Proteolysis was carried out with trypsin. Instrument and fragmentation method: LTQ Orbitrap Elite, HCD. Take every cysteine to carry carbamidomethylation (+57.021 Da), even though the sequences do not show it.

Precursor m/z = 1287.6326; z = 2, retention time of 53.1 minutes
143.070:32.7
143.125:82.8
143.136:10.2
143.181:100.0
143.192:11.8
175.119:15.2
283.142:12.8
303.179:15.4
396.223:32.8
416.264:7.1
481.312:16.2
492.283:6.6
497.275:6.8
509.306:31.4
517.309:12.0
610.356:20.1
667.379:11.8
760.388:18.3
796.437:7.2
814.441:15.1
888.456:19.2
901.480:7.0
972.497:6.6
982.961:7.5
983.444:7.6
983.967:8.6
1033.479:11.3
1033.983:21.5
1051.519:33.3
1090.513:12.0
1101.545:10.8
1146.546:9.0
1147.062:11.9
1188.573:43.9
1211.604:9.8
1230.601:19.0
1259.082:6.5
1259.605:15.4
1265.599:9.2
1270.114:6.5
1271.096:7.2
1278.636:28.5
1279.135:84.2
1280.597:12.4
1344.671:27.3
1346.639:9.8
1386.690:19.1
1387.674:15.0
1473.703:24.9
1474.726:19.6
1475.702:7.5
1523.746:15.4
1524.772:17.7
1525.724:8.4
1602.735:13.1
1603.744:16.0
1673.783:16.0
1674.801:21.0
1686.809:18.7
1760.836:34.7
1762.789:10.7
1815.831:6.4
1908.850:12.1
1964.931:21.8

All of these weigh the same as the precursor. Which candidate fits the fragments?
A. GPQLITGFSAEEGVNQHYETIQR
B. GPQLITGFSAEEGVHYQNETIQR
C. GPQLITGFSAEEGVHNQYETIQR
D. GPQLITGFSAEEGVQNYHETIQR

Choose B, GPQLITGFSAEEGVHYQNETIQR. Tally of matched b and y ions: 25 for A, 30 for B, 27 for C and 25 for D.

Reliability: high
Peak assignments:
parent-NH3++: 1279.135
y9+: 1188.573
y15+: 1760.836
y8+: 1051.519
b4+: 396.223
b5+: 509.306
parent-H2O++: 1278.636
y11+: 1344.671
y12+: 1473.703
y17+: 1964.931
y18++ isotope: 1033.983
b6+: 610.356
y7+: 888.456
b14+: 1386.690
b12+: 1230.601
b16+: 1686.809
y6+: 760.388
a5+: 481.312
y14+: 1673.783
y13+ isotope: 1603.744
b15+: 1523.746
y2+: 303.179
y1+: 175.119
b8+: 814.441
y13+: 1602.735
b3+: 283.142
y4+: 517.309
b7+: 667.379
y18++: 1033.479
b11+: 1101.545
y20++: 1146.546
y17++: 982.961
b8-H2O+: 796.437
y3+: 416.264
b9+: 901.480
b5-NH3+: 492.283
b10+: 972.497